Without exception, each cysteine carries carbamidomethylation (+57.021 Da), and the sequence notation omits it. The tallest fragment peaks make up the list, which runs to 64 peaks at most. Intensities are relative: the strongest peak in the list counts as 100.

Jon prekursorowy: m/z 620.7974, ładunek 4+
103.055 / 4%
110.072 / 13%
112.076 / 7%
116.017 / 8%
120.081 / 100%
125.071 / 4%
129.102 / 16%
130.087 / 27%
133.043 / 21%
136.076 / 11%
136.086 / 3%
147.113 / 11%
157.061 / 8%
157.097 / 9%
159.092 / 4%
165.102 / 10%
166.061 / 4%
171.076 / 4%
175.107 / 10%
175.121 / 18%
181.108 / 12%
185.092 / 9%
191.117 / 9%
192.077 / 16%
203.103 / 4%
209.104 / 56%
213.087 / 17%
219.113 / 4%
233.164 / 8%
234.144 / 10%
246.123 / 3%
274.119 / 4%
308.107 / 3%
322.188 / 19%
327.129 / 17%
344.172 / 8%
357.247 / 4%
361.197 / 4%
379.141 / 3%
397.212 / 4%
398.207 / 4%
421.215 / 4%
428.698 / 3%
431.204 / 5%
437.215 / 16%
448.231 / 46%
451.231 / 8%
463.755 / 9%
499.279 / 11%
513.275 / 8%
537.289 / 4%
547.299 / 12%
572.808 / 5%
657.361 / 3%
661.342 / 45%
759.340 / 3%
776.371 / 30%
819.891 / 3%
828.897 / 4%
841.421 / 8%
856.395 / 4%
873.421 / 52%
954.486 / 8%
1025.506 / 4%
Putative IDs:
1) AHIEKDFIAFCSSTPDNVSWR, 99%
Modified residues: only the fixed ones; Formula: C110H162N30O34S; Monoisotopic mass: 2479.1590 Da; Error: +0.6 ppm; Share of listed intensity explained: 70%; Protein match: Caspase-1 (CASP1, P29466)
Identified fragments:
175.121 → y1
361.197 → y2
448.231 → y3
547.299 → y4
661.342 → y5
776.371 → y6
873.421 → y7
437.215 → y7^2+
209.104 → b2
322.188 → b3
451.231 → b4
841.421 → b7
421.215 → b7^2+
513.275 → b9^2+
344.172 → y2-NH3
431.204 → y3-NH3
759.340 → y6-NH3
856.395 → y7-NH3
428.698 → y7-NH3^2+
181.108 → a2
185.092 → int(PD-CO)
191.117 → int(AF-CO)
213.087 → int(PD)
219.113 → int(AF)
246.123 → int(SW-CO)
274.119 → int(SW)
308.107 → int(FC)
327.129 → int(PDN)
110.072 → Imm-H
120.081 → Imm-F
133.043 → Imm-C(cam)
159.092 → Imm-W

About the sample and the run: Sample species: Homo sapiens. The sample: material: peripheral blood mononuclear cells; treatment: inflammatory stimulation; extract: cytoplasmic protein fraction; method: Q Exactive, shotgun LC-MS/MS. Cleaved with trypsin. Fragmentation mode: HCD.